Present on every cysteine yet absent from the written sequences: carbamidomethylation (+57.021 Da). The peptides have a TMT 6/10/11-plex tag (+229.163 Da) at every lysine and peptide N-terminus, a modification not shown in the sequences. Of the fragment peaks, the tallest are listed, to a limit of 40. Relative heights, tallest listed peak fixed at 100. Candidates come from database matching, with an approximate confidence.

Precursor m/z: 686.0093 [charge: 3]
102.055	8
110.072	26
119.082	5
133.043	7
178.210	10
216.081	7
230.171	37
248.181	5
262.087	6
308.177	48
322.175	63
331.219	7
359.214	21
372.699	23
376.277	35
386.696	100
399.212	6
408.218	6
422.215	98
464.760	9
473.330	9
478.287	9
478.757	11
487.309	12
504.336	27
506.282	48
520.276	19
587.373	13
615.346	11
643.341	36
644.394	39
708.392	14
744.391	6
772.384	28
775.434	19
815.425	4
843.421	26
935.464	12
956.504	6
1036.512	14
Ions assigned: E immonium at 102.06 | H immonium at 110.07 | C(cam) immonium at 133.04 | whole tag at 230.17 | internal TC at 262.09 | b3++ at 322.18 | a1 at 331.22 | b1 at 359.21 | y1 at 376.28 | b4++ at 386.70 | b5++ at 422.22 | a2 at 478.29 | b6++ at 478.76 | y2-NH3 at 487.31 | y2 at 504.34 | b2 at 506.28 | b7-H2O++ at 520.28 | y3-CH4SO at 587.37 | a3 at 615.35 | b3 at 643.34 | y4-CH4SO at 644.39 | y4 at 708.39 | a4 at 744.39 | b4 at 772.38 | y5-CH4SO at 775.43 | a5 at 815.43 | b5 at 843.42 | y6-CH4SO at 935.46 | b6 at 956.50 | y7-CH4SO at 1036.51
First choice: EFHEAITCMGM(ox)QK (0.98)
Mods: oxidation on M11 | Formula: C82[13C]8H144N20[15N]2O26S3 | Precursor error: +3.3 ppm | Explained intensity: 86% | Backbone bonds with an ion: 9 of 12 | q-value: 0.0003 | Neutral mass: 2055.006 Da | Residues whose order the peaks leave open: T7-M9, G10-M11

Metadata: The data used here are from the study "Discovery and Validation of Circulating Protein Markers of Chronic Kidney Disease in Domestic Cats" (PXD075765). The sample was prepared from Felis catus. The sample was digested using trypsin. The instrument in this experiment was Orbitrap Fusion Lumos.